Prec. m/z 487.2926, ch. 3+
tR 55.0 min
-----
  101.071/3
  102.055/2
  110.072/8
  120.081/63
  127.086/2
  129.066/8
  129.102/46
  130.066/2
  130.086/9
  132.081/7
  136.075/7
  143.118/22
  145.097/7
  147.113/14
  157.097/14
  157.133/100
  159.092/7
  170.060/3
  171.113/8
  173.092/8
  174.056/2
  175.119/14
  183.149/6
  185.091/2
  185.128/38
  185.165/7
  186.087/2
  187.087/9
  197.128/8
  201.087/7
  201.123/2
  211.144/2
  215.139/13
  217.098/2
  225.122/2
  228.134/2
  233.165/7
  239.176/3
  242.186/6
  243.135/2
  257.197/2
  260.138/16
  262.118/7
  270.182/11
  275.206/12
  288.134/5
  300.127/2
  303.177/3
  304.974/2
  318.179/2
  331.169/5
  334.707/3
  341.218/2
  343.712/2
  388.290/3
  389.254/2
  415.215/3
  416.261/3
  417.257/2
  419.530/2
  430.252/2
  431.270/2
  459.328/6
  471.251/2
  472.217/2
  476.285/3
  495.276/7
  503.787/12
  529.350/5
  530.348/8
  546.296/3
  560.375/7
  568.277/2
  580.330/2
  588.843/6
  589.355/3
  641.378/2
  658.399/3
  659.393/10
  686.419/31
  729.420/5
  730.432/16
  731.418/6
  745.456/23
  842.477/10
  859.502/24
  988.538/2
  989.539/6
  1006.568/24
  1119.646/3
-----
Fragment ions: 147.113 y1, 275.206 y2, 388.290 y3, 459.328 y4, 560.375 y5, 745.456 y7, 859.502 y8, 430.252 y8^2, 1006.568 y9, 503.787 y9^2, 1119.646 y10, 588.843 y11^2, 185.128 b2, 341.218 b4, 129.102 y1-18, 130.086 y1-17, 257.197 y2-18, 842.477 y8-17, 989.539 y9-17, 495.276 y9-17^2, 580.330 y11-17^2, 157.133 a2, 730.432 parent^2, 143.118 int(GL-28), 145.097 int(TA-28), 157.097 int(VG), 171.113 int(GL), 173.092 int(TA), 186.087 int(GQ), 242.186 int(LK), 262.118 int(FN), 270.182 int(LVG), 300.127 int(NGQ), 318.179 int(GLF), 101.071 immonium Q, 120.081 immonium F
Shortlist:
#1 ALVGLFNGQTALKK	near certain, 99%
Modified residues: none
Formula: C67H114N18O18
Calculated mass: 1458.8558 Da
Precursor mass error: +0.1 ppm
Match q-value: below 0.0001
Order not fixed by the main ion series: A1-L2, G8-Q9

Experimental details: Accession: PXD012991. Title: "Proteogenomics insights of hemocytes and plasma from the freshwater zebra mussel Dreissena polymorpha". The sample analysed here came from Dreissena polymorpha. Protease used: trypsin. Run on Q Exactive.